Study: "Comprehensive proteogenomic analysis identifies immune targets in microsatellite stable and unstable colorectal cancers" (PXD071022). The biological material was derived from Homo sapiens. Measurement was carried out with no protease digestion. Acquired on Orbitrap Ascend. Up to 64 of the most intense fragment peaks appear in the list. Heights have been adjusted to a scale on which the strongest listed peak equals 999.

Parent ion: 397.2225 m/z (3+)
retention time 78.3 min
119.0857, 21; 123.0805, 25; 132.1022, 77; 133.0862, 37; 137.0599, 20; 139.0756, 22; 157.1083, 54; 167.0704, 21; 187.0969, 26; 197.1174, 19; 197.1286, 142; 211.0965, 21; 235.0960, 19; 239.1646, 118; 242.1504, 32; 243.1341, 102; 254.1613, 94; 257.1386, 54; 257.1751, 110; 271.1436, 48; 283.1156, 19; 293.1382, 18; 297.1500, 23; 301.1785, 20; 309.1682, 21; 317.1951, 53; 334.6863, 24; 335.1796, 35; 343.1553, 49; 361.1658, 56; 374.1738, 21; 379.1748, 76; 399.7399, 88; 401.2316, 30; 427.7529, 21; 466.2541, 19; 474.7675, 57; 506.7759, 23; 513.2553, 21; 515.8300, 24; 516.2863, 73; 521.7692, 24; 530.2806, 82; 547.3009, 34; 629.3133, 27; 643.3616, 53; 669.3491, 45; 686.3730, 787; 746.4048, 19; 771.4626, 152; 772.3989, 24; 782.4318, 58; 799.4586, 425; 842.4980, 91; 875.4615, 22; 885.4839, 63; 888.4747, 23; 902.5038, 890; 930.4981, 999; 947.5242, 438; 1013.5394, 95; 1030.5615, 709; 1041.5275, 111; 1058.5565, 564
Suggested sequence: RPFERIMQL
Assignment confidence: 99%
Next best: none
Modified residues: none; Elemental formula: C53H88N16O13S; Calculated mass: 1188.6437 Da; Precursor error: +1.6 ppm; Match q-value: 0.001; Source protein: Brefeldin A-inhibited guanine nucleotide-exchange protein 3 (ARFGEF3, Q5TH69); Position in protein: 1258-1266; Species: Homo sapiens
Annotated peaks:
| m/z | ion |
|---|---|
| 132.1022 | y1 |
| 242.1504 | y2-H2O |
| 243.1341 | y2-NH3 |
| 254.1613 | b2 |
| 334.6863 | b5-H2O^2 |
| 335.1796 | b5-NH3^2 |
| 374.1738 | y3-NH3 |
| 401.2316 | b3 |
| 643.3616 | y5-NH3 |
| 669.3491 | b5-NH3 |
| 686.3730 | b5 |
| 771.4626 | a6 |
| 772.3989 | y6-NH3 |
| 782.4318 | b6-NH3 |
| 799.4586 | b6 |
| 902.5038 | a7 |
| 930.4981 | b7 |
| 1030.5615 | a8 |
| 1041.5275 | b8-NH3 |
| 1058.5565 | b8 |